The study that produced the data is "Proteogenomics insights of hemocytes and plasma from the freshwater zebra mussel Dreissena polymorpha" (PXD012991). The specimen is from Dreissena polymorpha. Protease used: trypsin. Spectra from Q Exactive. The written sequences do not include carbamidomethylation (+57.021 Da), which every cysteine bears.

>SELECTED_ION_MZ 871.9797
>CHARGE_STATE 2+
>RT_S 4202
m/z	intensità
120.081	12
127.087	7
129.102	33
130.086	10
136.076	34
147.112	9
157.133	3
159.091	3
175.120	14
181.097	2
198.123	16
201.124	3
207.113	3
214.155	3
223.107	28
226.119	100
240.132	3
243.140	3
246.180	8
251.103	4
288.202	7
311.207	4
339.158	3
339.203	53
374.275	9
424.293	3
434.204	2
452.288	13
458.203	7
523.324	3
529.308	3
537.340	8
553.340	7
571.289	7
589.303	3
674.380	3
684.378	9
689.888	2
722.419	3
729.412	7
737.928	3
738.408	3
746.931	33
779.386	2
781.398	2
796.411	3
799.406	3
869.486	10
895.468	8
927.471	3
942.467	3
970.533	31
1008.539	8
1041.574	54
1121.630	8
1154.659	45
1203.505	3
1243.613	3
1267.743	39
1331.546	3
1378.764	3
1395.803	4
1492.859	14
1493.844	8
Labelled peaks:
ion	m/z
y1 +K	147.11
y2 +V	246.18
y3 +K	374.28
y4 +Y	537.34
y6 +NA	722.42
y7 +F	869.49
y8 +T	970.53
y9 +A	1041.57
y10 +L	1154.66
y11 +L	1267.74
y12 +Q	1395.80
y13 +P	1492.86
y13(2+)	746.93
b2 +SY	251.10
b5 +PQL	589.30
y1-H2O	129.10
y1-NH3	130.09
y12-NH3	1378.76
y12-NH3(2+)	689.89
y13-H2O(2+)	737.93
y13-NH3(2+)	738.41
b4-H2O	458.20
b5-H2O	571.29
b6-H2O	684.38
a2	223.11
int PQ-CO	198.12
int PQ	226.12
int PQL	339.20
int ATFN	434.20
int PQLL	452.29
int PQLLA	523.32
imm(F)	120.08
imm(Y)	136.08
Possible identities:
1. SYPQLLATFNAYKVK, probability 99%
Theoretical neutral mass: 1741.9403 Da
Cleavages seen: 12 of 14
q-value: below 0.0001
Protein match: Annexin (DPMN_098065, A0A9D4R6A9)
Protein's organism: Dreissena polymorpha